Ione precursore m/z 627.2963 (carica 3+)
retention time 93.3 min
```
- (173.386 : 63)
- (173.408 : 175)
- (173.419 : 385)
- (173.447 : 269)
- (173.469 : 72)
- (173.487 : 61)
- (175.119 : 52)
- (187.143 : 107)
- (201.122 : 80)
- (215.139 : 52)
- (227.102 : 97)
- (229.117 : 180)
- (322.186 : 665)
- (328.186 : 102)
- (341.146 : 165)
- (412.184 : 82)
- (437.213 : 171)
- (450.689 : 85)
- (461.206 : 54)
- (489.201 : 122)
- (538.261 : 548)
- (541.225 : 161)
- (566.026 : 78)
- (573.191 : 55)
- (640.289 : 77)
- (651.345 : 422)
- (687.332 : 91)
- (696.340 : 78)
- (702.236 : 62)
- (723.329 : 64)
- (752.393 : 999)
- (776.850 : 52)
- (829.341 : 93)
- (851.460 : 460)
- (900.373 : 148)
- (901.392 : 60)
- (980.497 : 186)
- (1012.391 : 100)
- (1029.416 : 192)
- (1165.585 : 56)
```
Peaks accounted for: 175.12 = y1; 187.14 = TL-CO internal; 201.12 = a2; 215.14 = TL internal; 227.10 = PE internal; 229.12 = b2; 322.19 = y2; 328.19 = b3; 341.15 = PEN internal; 412.18 = PENA internal; 437.21 = y3; 461.21 = a4; 489.20 = b4; 538.26 = y4; 541.23 = PENAE internal; 640.29 = PENAEV internal; 651.35 = y5; 687.33 = y12-H2O++; 696.34 = y12++; 752.39 = y6; 776.85 = y13++; 829.34 = b7; 851.46 = y7; 900.37 = b8; 980.50 = y8; 1012.39 = b9-NH3; 1029.42 = b9; 1165.59 = y10
Interpretation: IDVC[+58.0055]PENAEVTLTDFR (0.99)
Mods: carboxymethylation on C4; Molecular formula: C80H126N20O30S; Explained intensity: 80%; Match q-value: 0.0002; Measured neutral mass: 1878.867 Da

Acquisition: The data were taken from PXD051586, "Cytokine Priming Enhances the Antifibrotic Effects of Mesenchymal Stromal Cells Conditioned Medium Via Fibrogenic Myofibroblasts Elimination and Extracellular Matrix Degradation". Species: Homo sapiens. Recorded for this sample: strain: adipose-derived mesenchymal stromal cells; material: conditioned medium; treatment: none (resting); extract: proteins retained on 3 kDa filter. Proteins were proteolysed with trypsin. Instrument for these spectra: Orbitrap Fusion.